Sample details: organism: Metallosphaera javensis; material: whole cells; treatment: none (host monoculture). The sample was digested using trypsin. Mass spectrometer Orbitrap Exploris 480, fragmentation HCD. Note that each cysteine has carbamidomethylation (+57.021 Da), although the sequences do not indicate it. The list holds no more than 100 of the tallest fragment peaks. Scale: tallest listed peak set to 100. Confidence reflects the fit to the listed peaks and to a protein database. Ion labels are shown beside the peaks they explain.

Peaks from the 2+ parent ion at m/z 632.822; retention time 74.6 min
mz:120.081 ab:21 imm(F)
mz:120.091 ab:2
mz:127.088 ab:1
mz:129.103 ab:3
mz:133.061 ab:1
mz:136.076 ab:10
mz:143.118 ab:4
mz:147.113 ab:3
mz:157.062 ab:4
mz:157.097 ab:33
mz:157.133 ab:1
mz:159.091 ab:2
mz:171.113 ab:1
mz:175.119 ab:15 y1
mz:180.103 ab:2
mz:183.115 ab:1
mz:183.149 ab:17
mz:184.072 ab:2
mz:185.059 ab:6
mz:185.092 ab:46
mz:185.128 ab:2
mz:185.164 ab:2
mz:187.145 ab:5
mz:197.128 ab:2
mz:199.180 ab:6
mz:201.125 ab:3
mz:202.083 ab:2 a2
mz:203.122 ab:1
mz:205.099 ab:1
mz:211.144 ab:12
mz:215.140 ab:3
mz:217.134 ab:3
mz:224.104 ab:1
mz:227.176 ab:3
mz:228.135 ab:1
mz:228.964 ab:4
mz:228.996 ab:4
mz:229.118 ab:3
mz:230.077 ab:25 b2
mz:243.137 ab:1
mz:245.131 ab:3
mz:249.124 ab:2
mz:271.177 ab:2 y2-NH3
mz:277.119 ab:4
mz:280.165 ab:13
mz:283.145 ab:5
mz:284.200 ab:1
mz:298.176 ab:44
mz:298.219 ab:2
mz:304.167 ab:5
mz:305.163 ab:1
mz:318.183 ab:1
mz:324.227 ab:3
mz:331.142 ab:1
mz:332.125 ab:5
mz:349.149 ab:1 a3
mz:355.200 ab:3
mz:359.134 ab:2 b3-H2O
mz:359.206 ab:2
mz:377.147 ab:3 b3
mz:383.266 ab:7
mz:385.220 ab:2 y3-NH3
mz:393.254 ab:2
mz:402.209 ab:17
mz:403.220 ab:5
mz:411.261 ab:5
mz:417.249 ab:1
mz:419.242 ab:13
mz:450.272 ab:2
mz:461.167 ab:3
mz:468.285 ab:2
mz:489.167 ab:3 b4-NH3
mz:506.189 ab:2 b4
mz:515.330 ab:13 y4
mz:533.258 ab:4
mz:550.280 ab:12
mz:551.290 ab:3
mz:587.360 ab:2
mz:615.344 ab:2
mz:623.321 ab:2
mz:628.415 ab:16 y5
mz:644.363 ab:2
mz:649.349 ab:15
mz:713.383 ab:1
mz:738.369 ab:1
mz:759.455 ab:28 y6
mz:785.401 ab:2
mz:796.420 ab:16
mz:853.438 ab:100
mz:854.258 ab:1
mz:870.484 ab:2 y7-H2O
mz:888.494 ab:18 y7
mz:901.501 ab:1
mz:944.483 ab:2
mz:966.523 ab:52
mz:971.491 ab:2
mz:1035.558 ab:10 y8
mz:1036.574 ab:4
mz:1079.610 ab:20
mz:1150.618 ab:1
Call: DNFEMIINLR [0.99]
Formula: C55H89N15O17S
Calculated monoisotopic mass: 1263.6282 Da
Share of listed intensity explained: 22%
Neutral mass: 1263.629 Da
Residues whose order the peaks leave open: D1-N2, I7-L9